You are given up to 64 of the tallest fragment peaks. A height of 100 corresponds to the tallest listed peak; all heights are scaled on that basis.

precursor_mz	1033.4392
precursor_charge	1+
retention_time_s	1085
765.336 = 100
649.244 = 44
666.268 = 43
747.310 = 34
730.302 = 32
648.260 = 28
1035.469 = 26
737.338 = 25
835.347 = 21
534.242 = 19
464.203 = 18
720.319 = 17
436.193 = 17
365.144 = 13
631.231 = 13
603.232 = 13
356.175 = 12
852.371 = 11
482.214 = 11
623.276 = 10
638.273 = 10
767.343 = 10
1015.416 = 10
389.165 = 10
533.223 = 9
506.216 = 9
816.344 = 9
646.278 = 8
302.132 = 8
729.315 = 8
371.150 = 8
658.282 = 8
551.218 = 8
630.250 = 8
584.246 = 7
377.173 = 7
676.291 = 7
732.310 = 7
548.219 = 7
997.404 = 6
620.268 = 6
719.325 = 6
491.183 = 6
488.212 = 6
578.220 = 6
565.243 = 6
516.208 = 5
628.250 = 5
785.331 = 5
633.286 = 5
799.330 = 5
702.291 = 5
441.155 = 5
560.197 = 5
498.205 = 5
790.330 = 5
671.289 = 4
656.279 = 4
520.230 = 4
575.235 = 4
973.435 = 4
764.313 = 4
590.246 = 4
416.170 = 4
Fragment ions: 302.132 b3+ | 365.144 SYN internal | 371.150 b4-H2O+ | 377.173 YNV internal | 389.165 b4+ | 464.203 y4-H2O+ | 482.214 y4+ | 628.250 y5-NH3+ | 638.273 a6+ | 648.260 b6-H2O+ | 649.244 b6-NH3+ | 666.268 b6+ | 732.310 y6+ | 737.338 a7+ | 747.310 b7-H2O+ | 765.336 b7+ | 785.331 y7-H2O+ | 835.347 b8-NH3+ | 852.371 b8+ | 1015.416 prec-H2O+
Top hit: TEASYNVSY
Estimated confidence: 99%
Mods: none | Chemical formula: C45H64N10O18 | Calculated mass: 1032.4400 Da | Precursor error: -7.8 ppm | Bond coverage: 6 of 8 | From protein: Zinc finger BED domain-containing protein 5 (ZBED5, Q49AG3) | Residues: 194-202

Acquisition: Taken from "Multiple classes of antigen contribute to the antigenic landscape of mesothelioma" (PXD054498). Species: Homo sapiens. The sample: material: pleural effusion cells; clinical group: epithelioid malignant pleural mesothelioma; extract: HLA class I peptides (W6/32 immunoprecipitation). No protease was added before measurement. The instrument used was Bruker Daltonics timsTOF series.